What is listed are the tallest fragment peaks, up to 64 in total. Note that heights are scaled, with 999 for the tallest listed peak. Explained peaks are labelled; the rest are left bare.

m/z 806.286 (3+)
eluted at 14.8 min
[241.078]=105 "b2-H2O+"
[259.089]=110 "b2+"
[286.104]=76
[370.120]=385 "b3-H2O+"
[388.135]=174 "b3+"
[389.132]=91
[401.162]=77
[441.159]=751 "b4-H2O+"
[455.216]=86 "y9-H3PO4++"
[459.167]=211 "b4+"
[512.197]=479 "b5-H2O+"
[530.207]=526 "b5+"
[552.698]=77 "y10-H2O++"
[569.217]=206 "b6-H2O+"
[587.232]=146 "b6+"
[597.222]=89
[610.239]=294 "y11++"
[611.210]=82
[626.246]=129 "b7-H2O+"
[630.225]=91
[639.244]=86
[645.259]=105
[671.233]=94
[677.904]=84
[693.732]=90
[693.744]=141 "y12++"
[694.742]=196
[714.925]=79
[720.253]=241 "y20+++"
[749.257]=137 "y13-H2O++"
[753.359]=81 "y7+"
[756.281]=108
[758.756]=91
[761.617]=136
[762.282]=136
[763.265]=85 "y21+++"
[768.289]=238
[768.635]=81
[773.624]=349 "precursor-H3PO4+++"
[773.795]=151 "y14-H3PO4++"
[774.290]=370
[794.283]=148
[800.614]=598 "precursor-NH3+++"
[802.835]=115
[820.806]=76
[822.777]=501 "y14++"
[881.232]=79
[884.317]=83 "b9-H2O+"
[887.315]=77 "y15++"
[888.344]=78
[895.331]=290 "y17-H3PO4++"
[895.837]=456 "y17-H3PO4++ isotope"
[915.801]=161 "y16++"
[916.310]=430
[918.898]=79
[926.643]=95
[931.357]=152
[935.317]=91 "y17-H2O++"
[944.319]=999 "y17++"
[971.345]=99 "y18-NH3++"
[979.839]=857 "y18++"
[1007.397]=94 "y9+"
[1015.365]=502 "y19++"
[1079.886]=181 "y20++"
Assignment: EEEAAGGEEES[Phospho]PDSS[Phospho]PHGEASR (prob. 0.75) or EEEAAGGEEES[Phospho]PDS[Phospho]SPHGEASR (prob. 0.20)
Localization is not certain.
Organism: Homo sapiens

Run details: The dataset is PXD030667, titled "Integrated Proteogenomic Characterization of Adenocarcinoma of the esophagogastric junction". organism=Homo sapiens. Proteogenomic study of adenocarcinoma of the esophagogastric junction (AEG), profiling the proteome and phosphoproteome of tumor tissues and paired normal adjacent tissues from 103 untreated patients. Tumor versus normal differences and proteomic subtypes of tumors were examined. Digestion: trypsin. Mass spectrometer used: autoflex.